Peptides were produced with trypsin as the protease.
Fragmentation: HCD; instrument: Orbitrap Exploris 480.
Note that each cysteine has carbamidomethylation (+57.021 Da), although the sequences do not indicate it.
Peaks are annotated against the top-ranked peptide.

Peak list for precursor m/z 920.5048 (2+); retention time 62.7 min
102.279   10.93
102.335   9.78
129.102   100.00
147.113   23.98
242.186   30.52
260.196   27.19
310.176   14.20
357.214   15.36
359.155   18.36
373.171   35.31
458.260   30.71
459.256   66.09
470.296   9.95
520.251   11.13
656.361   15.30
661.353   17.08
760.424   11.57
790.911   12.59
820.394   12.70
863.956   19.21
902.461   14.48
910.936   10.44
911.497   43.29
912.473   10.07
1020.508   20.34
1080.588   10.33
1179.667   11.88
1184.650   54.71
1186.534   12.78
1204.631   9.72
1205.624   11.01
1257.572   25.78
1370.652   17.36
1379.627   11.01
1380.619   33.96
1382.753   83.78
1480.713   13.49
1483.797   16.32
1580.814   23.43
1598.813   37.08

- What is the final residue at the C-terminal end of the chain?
  Lysine, i.e. K.

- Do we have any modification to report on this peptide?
  Negative.

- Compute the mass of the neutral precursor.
  With 1.00728 as the proton mass, (m/z − 1.00728) × 2 = 1838.995 Da.

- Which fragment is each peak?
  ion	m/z
y1 +K	147.113
y2 +I	260.196
y6	661.353
y7 +V	760.424
y11	1184.650
y13 +PT	1382.753
y14 +T	1483.797
y15 +D	1598.813
y16^2+ +K	863.956
b2 +LK	242.186
b3 +D	357.214
b4 +T	458.260
b6 +PT	656.361
b10	1080.588
b11 +V	1179.667
b15	1580.814
b15^2+	790.911
y1-H2O	129.102
prec-H2O^2+	911.497

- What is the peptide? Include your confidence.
  #1 LKDTPTPVEVVTANDIK, 99%

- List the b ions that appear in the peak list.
  b2, b3, b4, b6, b10, b11 and b15.

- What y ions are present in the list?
  y1, y2, y6, y7, y11, y13, y14, y15 and y16.